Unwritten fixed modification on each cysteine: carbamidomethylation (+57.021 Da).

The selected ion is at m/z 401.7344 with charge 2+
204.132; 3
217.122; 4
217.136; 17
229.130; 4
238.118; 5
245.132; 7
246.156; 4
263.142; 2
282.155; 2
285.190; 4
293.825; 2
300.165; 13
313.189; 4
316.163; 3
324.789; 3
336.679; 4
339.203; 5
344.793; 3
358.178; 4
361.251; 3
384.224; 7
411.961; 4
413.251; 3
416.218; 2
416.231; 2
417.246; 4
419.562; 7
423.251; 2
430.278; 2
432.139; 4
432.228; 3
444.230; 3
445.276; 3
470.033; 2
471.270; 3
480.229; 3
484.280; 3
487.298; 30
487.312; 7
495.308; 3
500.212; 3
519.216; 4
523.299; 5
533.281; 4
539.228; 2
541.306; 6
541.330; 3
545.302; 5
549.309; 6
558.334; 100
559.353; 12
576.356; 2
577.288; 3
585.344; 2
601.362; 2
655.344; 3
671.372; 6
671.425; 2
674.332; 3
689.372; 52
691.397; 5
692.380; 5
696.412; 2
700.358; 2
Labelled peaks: y2 +AR at 246.156, y4 +LA at 430.278, y5 +G at 487.298, y6 +A at 558.334, y7 +M at 689.372, b2 +IM at 245.132, b3 +A at 316.163, y2-NH3 at 229.130, y3-NH3 at 300.165, y4-NH3 at 413.251, y6-NH3 at 541.306, y7-NH3(2+) at 336.679, a2 at 217.136, internal-AGLA at 313.189
Top hit: IMAGLAAR [99%]
Formula: C34H63N11O9S | Theoretical neutral mass: 801.4531 Da | Precursor error: +1.4 ppm | Matched intensity: 58% | Cleavages seen: 5 of 7 | Source protein: MarR-family transcriptional regulator (CCNA_02474, A0A0H3C962) | Protein positions: 28-35 | Order taken from the database: L5-A6, A7-R8

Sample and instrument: Sample origin: Caulobacter vibrioides NA1000. The sample: strain: NA1000; medium: PYE. The protein sample was treated with trypsin for digestion. The mass spectrometer used for acquisition was timsTOF Pro.